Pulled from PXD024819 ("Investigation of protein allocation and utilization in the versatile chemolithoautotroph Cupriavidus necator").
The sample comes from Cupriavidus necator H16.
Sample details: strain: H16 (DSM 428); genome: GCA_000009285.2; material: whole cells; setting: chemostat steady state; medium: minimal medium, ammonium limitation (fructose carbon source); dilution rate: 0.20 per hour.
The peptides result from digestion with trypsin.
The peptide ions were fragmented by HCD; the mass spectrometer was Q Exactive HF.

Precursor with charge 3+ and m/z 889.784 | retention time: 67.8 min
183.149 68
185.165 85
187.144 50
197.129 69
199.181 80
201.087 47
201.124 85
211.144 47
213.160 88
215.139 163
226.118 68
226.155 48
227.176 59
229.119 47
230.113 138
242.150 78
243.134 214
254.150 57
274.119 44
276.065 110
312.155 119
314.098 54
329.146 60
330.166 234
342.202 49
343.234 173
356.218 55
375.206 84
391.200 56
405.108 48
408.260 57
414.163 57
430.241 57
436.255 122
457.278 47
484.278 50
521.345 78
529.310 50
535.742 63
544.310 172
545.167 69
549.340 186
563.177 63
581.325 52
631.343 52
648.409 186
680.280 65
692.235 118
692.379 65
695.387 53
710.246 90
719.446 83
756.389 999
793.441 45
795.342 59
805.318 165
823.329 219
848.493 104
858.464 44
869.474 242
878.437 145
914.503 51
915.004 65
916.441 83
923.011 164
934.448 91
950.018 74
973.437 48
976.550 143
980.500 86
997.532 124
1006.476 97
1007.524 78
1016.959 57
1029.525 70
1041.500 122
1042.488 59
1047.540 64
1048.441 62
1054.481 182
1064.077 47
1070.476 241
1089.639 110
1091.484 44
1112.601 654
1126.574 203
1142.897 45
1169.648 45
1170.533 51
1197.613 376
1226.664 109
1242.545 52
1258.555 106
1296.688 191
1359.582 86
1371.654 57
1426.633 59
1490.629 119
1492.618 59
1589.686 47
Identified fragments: 343.234 = y3, 457.278 = y4, 544.310 = y5, 756.389 = y7, 869.474 = y8, 997.532 = y9, 1126.574 = y10, 1197.613 = y11, 1296.688 = y12, 923.011 = y18++, 276.065 = b2, 405.108 = b3, 563.177 = b5, 710.246 = b6, 823.329 = b7, 1048.441 = b10, 1371.654 = b13, 980.500 = y9-NH3, 914.503 = y18-NH3++, 545.167 = b5-H2O, 692.235 = b6-H2O, 805.318 = b7-H2O, 226.118 = PAG internal, 329.146 = AEQ internal, 414.163 = PDSN internal, 436.255 = PAGPL internal, 549.340 = PAGPLL internal, 915.004 = y18-NH3++ M+1
Best candidate: DC(cam)EGTFLPAGPLLVAEQLPDSNPVK
Conf.: 99%
Molecular formula: C118H187N29O39S
Calculated mass: 2666.3262 Da
Bonds covered: 15 of 24
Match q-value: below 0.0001
From protein: ABC transporter substrate-binding protein (H16_A3655, Q0K5K9)
Protein positions: 258-282
Taxon: Cupriavidus necator